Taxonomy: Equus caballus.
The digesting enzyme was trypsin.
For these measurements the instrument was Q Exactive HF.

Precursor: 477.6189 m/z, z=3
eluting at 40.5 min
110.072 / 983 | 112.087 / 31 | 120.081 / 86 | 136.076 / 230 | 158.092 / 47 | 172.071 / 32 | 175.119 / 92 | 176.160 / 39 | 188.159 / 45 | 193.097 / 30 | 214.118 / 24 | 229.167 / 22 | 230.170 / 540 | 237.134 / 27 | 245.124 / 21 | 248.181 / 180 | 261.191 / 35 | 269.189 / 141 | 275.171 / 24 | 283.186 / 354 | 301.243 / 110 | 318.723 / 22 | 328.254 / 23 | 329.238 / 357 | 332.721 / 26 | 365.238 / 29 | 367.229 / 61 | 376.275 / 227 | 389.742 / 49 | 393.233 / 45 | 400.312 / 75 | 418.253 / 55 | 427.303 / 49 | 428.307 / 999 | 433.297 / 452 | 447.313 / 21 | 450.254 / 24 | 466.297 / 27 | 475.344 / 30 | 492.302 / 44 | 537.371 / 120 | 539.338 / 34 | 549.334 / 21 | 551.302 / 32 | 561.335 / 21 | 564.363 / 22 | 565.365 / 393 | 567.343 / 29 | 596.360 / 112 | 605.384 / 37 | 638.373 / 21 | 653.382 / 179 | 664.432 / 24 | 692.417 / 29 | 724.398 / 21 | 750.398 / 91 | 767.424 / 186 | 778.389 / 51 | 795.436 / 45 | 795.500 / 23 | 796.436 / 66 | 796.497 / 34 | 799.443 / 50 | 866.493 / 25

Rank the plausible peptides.
1. [+229.1629]-VVHVNGYGK[+229.1629], probability 0.99

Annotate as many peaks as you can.
immonium H = 110.072; immonium Y = 136.076; internal NG = 172.071; internal VN = 214.118; cleaved tag = 230.170; internal VH = 237.134; b3^2 = 283.186; a1 = 301.243; b1 = 329.238; b4^2 = 332.721; y1 = 376.275; b5^2 = 389.742; a2 = 400.312; b6^2 = 418.253; b2 = 428.307; y2 = 433.297; a3 = 537.371; b3 = 565.365; y3 = 596.360; y4 = 653.382; b4 = 664.432; y5-17 = 750.398; y5 = 767.424; y6 = 866.493